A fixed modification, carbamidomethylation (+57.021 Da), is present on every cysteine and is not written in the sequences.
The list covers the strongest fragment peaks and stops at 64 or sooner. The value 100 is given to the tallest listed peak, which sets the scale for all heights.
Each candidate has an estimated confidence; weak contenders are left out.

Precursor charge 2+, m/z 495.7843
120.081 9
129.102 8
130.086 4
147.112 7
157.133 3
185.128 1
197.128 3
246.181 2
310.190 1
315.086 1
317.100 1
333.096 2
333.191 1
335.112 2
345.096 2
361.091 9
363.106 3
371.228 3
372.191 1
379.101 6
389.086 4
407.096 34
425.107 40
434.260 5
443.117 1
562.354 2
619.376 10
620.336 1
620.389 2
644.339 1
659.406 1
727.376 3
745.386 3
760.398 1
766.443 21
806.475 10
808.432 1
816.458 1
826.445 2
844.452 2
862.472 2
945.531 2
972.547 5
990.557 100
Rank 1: (pyro)-QLFGKSTVK, probability 0.99
Modifications: cyclisation to pyroglutamate on the N-terminus
Formula: C46H75N11O13
Matched intensity: 58%
Bonds covered: 7 of 8
Labelled peaks:
990.557 precursor
766.443 y7
619.376 y6
120.081 imm. F
129.102 y1-H2O
147.112 y1
434.260 y4
130.086 y1-NH3
197.128 a2
745.386 b7
727.376 b7-H2O
844.452 b8
562.354 y5
826.445 b8-H2O
246.181 y2
644.339 b6
372.191 b3
310.190 y6 2+
333.191 int(FGK)
816.458 a8

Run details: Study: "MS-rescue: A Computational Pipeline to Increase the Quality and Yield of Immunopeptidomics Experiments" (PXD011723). This sample is of Homo sapiens origin. Detergent lysis, W6/32 anti-HLA class I immunoprecipitation, acid elution, reversed-phase prefractionation pooled into two fractions (odd/even), nano-UPLC-MS/MS on Orbitrap Fusion Lumos, unspecific cleavage, label-free. The workflow contained no protease digestion step. What were the spectra measured on? Orbitrap Fusion Lumos.